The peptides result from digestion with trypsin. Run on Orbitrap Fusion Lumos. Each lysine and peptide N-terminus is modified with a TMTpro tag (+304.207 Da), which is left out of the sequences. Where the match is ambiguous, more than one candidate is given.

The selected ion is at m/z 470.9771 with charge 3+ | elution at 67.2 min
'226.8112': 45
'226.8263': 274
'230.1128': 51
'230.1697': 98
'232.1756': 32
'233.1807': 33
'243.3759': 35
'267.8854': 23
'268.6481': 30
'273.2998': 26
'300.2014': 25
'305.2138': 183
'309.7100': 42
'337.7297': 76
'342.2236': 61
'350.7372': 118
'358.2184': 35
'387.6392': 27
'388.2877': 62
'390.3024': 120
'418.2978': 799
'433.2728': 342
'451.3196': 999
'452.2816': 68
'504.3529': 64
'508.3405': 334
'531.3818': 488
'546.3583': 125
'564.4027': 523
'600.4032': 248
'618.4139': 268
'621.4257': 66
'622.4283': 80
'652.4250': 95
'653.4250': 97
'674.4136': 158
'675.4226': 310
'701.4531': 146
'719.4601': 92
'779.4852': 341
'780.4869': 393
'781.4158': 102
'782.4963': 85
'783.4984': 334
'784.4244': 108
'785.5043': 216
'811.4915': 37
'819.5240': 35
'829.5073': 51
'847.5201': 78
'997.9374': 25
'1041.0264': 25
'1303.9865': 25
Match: LISTQLK (confidence 98%)
Modifications: only the fixed ones
Elemental formula: C52[13C]14H117N11[15N]4O17
Theoretical neutral mass: 1409.9103 Da
Precursor mass error: -0.6 ppm
Share of listed intensity explained: 48%
Backbone bonds with an ion: 6 of 6
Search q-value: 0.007
Matched peaks:
230.1128: internal TQ
305.2138: intact tag
390.3024: a1
418.2978: b1
451.3196: y1
531.3818: b2
564.4027: y2
600.4032: b3-H2O
618.4139: b3
701.4531: b4-H2O
719.4601: b4
819.5240: a5
829.5073: b5-H2O
847.5201: b5